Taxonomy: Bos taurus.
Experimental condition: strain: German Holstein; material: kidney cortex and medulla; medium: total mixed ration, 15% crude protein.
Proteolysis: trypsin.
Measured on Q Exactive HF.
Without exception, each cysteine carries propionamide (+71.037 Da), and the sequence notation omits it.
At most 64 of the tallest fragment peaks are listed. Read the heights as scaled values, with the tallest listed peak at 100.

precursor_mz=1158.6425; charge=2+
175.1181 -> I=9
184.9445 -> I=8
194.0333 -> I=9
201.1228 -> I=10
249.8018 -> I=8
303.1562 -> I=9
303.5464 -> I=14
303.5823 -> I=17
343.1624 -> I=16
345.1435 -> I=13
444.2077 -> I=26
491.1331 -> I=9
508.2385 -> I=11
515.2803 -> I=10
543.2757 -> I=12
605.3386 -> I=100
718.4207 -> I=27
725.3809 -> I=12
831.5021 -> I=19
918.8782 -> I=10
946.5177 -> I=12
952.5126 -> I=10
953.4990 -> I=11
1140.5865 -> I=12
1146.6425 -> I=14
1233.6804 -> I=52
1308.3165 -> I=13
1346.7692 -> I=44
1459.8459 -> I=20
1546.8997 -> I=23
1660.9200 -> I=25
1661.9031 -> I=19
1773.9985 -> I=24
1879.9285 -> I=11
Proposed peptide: VTDQVLNSIISSLDLLPYGLR, probability 99%
Formula: C104H174N26O33
Error: -1.4 ppm
Intensity explained: 67%
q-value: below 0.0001
Measured neutral mass: 2315.270 Da
Order not fixed by the main ion series: V1-T2, D3-Q4, N7-S8, S12-D14, P17-L20
Explained peaks: {"175.1181": "y1", "201.1228": "b2", "343.1624": "int(DQV)", "444.2077": "b4", "515.2803": "a5", "543.2757": "b5", "605.3386": "y5", "718.4207": "y6", "831.5021": "y7", "952.5126": "b9-H2O", "953.4990": "b9-NH3", "1146.6425": "y10", "1233.6804": "y11", "1346.7692": "y12", "1459.8459": "y13", "1660.9200": "y15", "1773.9985": "y16"}